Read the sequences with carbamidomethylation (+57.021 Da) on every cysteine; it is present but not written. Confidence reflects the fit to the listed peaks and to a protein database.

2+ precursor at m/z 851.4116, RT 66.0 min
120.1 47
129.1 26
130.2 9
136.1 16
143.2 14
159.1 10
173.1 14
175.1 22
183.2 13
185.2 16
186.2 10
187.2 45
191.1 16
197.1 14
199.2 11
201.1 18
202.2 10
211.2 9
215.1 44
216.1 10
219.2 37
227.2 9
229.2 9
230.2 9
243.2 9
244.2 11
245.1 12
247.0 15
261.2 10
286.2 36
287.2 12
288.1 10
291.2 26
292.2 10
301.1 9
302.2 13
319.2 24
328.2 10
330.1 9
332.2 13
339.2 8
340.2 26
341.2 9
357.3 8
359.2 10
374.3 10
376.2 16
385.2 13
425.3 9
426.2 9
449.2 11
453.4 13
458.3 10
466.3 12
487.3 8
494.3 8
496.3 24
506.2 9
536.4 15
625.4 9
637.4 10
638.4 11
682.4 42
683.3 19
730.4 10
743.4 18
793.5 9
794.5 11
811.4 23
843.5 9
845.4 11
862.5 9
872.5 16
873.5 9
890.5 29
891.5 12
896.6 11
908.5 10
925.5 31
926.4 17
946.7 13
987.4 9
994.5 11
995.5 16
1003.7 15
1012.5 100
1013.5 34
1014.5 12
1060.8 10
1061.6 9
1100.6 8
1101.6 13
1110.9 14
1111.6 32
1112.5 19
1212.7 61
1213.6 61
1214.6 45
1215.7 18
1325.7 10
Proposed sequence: no confident match
Measured neutral mass: 1700.809 Da

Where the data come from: This one is from Exaiptasia diaphana. The study asks how the identity of the dinoflagellate symbiont (native Breviolum minutum versus non-native Symbiodinium microadriaticum or Durusdinium trenchii) shapes the host proteome and metabolome response of the anemone Aiptasia to heat stress. Inoculated anemones were kept at control temperature or ramped to 32 °C, with 5 replicate jars per symbiont and temperature, and the host fraction was analysed. Conditions of this sample: material: host tissue fraction (symbionts removed). Digested with trypsin. MS/MS on Orbitrap Fusion Lumos, fragmentation by HCD. Low-resolution MS/MS; allow 0.5 m/z on fragment masses.